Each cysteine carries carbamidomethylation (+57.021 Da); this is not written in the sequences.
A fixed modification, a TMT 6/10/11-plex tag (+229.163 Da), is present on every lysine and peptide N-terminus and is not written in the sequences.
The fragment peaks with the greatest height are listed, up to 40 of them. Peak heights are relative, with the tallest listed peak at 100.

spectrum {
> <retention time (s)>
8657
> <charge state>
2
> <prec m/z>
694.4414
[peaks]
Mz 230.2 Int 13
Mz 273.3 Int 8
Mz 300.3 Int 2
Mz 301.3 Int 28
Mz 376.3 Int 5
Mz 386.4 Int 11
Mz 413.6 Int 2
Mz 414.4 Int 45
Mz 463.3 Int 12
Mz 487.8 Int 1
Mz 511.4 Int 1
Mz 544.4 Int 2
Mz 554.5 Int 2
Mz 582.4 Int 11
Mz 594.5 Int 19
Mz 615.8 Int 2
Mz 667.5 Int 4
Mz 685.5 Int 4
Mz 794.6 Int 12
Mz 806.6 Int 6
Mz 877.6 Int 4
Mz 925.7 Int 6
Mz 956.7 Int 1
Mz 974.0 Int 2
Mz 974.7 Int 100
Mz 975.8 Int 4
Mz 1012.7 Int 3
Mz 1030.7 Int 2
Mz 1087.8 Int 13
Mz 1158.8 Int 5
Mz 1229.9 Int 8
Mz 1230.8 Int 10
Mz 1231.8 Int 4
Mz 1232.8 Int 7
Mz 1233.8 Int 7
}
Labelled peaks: 376.3 = y1 +K | 463.3 = y2 +S | 594.5 = y3 +M | 806.6 = y5 +LV | 877.6 = y6 +A | 974.7 = y7 +P | 1087.8 = y8 +L | 544.4 = y8²⁺ | 301.3 = b1 +A | 414.4 = b2 +L | 511.4 = b3 +P | 582.4 = b4 +A | 794.6 = b6 +LV | 925.7 = b7 +M | 1012.7 = b8 +S | 956.7 = y7-H2O | 273.3 = a1 | 386.4 = a2 | 667.5 = a5 | 685.5 = precursor-H2O²⁺ | 975.8 = y7 M+1
Top hit: ALPALVMSK
P(correct): 99%
Other possibilities: nothing close
PTMs: only the fixed ones
Chemical formula: C58[13C]8H116N12[15N]2O15S
Calculated mass: 1386.8674 Da
Explained intensity: 82%
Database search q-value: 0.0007
From protein: Large ribosomal subunit protein uL4 (RPL4, P36578)
Position in protein: 132-140
Observed mass: 1386.868 Da
Specificity: one end was not made by the enzyme

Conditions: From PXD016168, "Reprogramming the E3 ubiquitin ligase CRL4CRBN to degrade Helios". The sample under study is from Homo sapiens. Recorded for this sample: run type: fraction series; strain: Jurkat; material: cells; health: T-cell acute lymphoblastic leukemia cell line; time: 4 hours; tmt channels: vehicle (DMSO) x3, ALV1 1 µM, ALV2 1 µM; fraction: 16. The peptides come from proteins digested with trypsin. Instrument: Orbitrap Fusion Lumos (fragmentation by CID). MS2 resolution: low (0.5 m/z tolerance).